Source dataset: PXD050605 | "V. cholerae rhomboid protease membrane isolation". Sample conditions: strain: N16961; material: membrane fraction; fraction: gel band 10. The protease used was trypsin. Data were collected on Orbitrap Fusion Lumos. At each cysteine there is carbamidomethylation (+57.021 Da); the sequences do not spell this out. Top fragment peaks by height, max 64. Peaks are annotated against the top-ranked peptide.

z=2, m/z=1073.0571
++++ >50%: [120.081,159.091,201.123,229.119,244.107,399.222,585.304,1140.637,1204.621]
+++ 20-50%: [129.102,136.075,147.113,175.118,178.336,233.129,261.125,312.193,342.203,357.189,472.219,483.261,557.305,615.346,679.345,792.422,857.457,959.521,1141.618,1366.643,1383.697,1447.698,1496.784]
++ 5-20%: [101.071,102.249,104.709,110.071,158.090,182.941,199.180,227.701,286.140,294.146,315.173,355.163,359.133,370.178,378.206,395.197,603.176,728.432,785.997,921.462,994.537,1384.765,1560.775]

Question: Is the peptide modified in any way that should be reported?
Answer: Yes, the peptide is modified: oxidation on M18.

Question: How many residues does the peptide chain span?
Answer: 19 amino acid residues.

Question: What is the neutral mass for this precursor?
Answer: 2144.100 Da = 2 × (m/z − 1.00728).

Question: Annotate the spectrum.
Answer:
* 1204.621 = y11
* 229.119 = b2
* 399.222 = b4
* 201.123 = a2
* 585.304 = b5
* 159.091 = immonium W
* 357.189 = int. IGW
* 129.102 = y1-H2O
* 557.305 = a5
* 147.113 = y1
* 472.219 = int. GWID
* 679.345 = y6
* 1447.698 = y13
* 615.346 = y6-CH4SO
* 1496.784 = y14-CH4SO
* 342.203 = b3
* 792.422 = y7
* 1560.775 = y14
* 294.146 = y2
* 921.462 = y8
* 728.432 = y7-CH4SO
* 101.071 = immonium Q

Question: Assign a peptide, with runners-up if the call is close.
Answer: DIIGWIDQPSVELSNALM(ox)K (prob. 90%)